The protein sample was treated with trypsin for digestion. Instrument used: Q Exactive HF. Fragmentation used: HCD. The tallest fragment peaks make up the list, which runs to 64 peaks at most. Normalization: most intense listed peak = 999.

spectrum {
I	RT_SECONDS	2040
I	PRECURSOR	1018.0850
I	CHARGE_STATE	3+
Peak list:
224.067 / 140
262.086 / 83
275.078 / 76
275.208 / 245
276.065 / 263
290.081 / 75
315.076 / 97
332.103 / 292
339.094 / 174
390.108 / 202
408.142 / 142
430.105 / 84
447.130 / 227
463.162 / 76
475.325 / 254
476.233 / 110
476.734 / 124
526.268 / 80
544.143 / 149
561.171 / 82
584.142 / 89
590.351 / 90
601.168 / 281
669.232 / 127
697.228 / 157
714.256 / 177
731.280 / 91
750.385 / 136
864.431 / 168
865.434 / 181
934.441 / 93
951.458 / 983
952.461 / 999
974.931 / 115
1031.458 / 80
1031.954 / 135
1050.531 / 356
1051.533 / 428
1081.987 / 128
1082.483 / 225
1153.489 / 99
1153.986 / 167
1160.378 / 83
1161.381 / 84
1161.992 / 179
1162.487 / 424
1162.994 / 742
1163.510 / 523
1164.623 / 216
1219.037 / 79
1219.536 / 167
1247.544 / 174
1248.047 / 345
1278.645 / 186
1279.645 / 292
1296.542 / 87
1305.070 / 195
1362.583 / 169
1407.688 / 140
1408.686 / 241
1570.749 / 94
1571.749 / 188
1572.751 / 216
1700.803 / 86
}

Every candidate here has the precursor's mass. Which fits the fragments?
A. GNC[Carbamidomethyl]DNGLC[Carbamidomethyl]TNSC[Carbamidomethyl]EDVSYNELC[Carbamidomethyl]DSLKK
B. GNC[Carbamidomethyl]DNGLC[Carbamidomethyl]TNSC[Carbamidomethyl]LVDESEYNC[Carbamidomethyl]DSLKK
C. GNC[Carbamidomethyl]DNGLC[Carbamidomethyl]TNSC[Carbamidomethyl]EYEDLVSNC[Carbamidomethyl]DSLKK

C, which is GNC[Carbamidomethyl]DNGLC[Carbamidomethyl]TNSC[Carbamidomethyl]EYEDLVSNC[Carbamidomethyl]DSLKK. For the b and y ions, the match counts are 9 for A, 9 for B and 15 for C.

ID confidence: secure, 99%
Peaks accounted for: y2 = 275.208, y4 = 475.325, y5 = 590.351, y6 = 750.385, y7 = 864.431, y8 = 951.458, y8(2+) = 476.233, y9 = 1050.531, y11 = 1278.645, y12 = 1407.688, y13 = 1570.749, b3 = 332.103, b4 = 447.130, b5 = 561.171, b7 = 731.280, y8-NH3 = 934.441, b3-NH3 = 315.076, b4-NH3 = 430.105, b5-NH3 = 544.143, b6-NH3 = 601.168, b7-NH3 = 714.256, NC[Carbamidomethyl]D internal = 390.108, YED internal = 408.142, C[Carbamidomethyl]TNS internal = 463.162, y8(2+) iso1 = 476.734, y7 iso1 = 865.434, y8 iso1 = 952.461, y9 iso1 = 1051.533, y11 iso1 = 1279.645